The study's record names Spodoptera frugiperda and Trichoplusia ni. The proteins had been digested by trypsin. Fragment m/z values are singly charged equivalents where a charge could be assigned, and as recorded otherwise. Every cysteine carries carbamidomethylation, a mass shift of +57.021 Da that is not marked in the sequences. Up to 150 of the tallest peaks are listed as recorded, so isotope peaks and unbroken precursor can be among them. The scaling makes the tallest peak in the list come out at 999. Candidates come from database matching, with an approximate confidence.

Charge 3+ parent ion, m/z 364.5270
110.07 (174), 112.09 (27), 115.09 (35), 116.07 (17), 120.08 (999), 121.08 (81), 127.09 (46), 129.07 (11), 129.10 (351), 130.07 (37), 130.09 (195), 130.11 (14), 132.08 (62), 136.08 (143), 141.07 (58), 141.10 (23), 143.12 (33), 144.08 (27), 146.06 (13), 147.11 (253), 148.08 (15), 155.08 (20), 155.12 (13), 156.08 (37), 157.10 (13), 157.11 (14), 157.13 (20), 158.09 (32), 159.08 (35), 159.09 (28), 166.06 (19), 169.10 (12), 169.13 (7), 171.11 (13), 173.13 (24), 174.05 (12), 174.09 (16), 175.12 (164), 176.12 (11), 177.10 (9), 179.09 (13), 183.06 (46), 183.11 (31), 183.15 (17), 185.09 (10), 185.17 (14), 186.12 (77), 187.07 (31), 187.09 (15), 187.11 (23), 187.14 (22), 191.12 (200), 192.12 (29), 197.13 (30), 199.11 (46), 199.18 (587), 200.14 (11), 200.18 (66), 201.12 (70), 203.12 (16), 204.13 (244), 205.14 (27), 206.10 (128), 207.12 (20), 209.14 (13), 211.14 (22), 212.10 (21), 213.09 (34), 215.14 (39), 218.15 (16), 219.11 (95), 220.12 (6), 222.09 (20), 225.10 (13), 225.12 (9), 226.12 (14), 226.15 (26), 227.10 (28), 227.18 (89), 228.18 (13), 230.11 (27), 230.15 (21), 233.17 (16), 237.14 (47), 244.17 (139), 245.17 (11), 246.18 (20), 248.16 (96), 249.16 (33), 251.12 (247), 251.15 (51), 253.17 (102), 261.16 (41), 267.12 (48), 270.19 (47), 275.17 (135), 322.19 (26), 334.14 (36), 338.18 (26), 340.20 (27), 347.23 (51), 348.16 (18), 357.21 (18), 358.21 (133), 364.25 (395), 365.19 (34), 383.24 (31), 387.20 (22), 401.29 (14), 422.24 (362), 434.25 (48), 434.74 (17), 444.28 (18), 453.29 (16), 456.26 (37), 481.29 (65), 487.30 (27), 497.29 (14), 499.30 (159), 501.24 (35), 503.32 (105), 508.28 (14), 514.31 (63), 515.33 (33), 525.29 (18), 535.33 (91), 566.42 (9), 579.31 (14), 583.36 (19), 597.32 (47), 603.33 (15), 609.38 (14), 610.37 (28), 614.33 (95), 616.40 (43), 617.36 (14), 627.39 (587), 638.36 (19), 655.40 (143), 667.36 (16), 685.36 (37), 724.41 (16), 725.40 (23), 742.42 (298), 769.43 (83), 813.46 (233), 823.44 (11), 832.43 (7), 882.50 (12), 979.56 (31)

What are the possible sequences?
MFADLRPGGK
Estimated confidence: almost certain, 99%

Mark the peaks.
112.09	immonium R-NH3
120.08	immonium F
121.08	immonium F M+1
129.10	y1-H2O
130.09	y1-NH3
130.11	y1-H2O M+1
147.11	y1
186.12	y2-H2O
187.11	y2-NH3
204.13	y2
205.14	y2 M+1
212.10	int(PGG)
251.12	a2
261.16	y3
334.14	int(FAD)
340.20	y4-H2O
358.21	y4
456.26	int(ADLR)
497.29	y5-NH3
514.31	y5
610.37	y6-NH3
627.39	y6
724.41	y7-H2O
742.42	y7
813.46	y8

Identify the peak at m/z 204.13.
That peak, m/z 204.13, is y2: the last 2 residues (GK), charge 1+.

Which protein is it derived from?
RNA methyltransferase (LOC118266925, A0A2H1WLZ8, Spodoptera frugiperda), residues 578 to 587 (shared; other genes: 1).

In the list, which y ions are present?
y1, y2, y3, y4, y5, y6, y7 and y8.